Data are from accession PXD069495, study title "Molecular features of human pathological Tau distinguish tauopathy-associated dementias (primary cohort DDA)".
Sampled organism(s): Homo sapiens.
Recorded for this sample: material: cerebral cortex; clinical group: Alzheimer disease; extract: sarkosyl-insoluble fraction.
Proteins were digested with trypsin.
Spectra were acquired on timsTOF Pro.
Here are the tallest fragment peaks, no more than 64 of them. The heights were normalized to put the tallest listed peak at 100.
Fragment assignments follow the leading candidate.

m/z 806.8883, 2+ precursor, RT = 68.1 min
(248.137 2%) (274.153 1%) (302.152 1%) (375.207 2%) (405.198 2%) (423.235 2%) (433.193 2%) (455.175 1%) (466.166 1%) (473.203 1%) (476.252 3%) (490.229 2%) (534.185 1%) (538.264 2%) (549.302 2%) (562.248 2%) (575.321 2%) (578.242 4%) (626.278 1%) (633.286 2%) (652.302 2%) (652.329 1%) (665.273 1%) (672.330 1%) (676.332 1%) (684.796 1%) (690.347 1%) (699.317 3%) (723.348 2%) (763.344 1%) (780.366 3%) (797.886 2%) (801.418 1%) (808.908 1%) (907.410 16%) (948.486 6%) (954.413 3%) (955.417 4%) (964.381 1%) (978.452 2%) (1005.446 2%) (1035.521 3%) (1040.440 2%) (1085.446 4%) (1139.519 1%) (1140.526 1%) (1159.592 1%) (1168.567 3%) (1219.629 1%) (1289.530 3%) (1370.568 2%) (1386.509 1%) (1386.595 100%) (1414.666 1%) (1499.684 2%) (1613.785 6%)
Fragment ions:
m/z 423.24: y3
m/z 538.26: y4
m/z 652.30: y6
m/z 780.37: y7
m/z 954.41: y8
m/z 1085.45: y9
m/z 1289.53: y11
m/z 1386.60: y12
m/z 1499.68: y13
m/z 763.34: y7-17
m/z 684.80: y12-18^2+
m/z 797.89: prec-18^2+
m/z 302.15: int PGF
m/z 433.19: int PGFM
Call: IIPGFMC[+71.0371]QGGDFTR [99%]
Modified residues: propionamide on C7 | Precursor mass error: +5.1 ppm | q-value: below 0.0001 | Observed mass: 1611.762 Da | Order not shown by the fragments: G4-F5, F12-R14